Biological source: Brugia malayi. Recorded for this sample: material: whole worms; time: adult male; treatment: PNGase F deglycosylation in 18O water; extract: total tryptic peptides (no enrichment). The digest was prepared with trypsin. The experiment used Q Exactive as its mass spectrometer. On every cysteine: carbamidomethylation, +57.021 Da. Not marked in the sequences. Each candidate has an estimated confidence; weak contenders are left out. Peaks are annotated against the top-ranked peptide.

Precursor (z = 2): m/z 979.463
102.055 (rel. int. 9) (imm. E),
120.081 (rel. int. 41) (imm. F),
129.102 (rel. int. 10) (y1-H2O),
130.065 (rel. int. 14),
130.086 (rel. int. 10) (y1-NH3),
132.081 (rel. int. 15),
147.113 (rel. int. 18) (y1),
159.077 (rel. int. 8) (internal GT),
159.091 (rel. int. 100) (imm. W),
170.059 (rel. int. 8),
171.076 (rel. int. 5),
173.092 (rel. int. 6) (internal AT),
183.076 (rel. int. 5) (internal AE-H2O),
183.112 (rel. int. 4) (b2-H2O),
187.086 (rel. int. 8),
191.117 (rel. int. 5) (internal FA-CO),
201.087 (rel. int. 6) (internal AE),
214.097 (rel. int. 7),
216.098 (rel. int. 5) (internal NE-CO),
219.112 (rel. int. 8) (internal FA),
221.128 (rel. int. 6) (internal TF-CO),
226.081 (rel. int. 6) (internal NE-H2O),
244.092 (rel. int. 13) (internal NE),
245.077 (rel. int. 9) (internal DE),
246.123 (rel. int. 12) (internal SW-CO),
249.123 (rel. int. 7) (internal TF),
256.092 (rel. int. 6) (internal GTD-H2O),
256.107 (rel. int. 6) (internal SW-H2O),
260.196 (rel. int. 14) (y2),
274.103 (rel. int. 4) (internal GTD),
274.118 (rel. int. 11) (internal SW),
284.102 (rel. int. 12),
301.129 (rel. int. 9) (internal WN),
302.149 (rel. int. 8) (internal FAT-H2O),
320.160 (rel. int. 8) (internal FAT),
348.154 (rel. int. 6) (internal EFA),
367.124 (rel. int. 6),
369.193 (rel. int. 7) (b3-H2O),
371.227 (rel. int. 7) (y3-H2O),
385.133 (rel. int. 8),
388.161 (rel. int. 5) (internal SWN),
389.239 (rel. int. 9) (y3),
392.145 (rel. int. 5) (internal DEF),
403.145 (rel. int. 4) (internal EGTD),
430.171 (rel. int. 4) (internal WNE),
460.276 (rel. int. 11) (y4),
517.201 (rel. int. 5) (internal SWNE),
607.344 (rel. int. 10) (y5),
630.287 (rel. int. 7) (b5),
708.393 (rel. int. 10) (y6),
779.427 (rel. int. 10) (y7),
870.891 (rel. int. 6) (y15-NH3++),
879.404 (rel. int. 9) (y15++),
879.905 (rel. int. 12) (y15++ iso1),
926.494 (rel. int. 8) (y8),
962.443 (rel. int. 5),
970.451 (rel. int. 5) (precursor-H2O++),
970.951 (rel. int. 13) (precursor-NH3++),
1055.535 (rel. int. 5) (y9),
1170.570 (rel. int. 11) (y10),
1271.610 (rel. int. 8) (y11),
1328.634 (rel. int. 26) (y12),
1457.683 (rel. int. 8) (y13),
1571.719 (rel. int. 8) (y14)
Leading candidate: ISWNEGTDEFATFAEIK (confidence 0.99)
Modifications: none
Elemental formula: C89H128N20O30
Intensity explained: 87%
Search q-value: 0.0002
Observed mass: 1956.911 Da
Residues whose order the peaks leave open: I1-S2